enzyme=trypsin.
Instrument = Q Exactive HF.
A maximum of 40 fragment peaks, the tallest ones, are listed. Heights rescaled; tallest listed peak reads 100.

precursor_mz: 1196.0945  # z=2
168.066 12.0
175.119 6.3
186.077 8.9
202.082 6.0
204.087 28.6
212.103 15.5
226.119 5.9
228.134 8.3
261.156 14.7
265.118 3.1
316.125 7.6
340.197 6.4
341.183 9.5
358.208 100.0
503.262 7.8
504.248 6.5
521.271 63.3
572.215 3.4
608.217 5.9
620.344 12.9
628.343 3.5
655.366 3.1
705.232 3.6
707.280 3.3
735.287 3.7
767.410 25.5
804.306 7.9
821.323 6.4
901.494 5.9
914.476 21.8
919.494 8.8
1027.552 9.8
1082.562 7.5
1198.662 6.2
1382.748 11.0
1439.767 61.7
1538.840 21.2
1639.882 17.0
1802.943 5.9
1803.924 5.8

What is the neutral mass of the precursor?
By the relation M = (m/z − 1.00728) × 2, M is 2390.174 Da.

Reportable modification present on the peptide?
Yes, this peptide has carbamidomethylation on C6.

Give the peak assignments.
202.08 internal-NS, 212.10 internal-PN, 228.13 b2, 261.16 y2, 265.12 internal-YT, 316.13 internal-NSGG, 340.20 y3-H2O, 341.18 y3-NH3, 358.21 y3, 503.26 y4-H2O, 504.25 y4-NH3, 521.27 y4, 572.22 b6-NH3, 620.34 y5, 767.41 y6, 914.48 y7, 1027.55 y8, 1382.75 y12, 1439.77 y13, 1538.84 y14, 1639.88 y15, 1802.94 y16

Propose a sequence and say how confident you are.
INSGGC[Carbamidomethyl]YTVGGQGLLFFVYPNK
ID confidence: 0.99

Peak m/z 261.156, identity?
Peak m/z 261.156 -> y2: the last 2 residues (NK), charge 1+.

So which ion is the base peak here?
For m/z 358.208, the assignment is y3: the last 3 residues (PNK), charge 1+.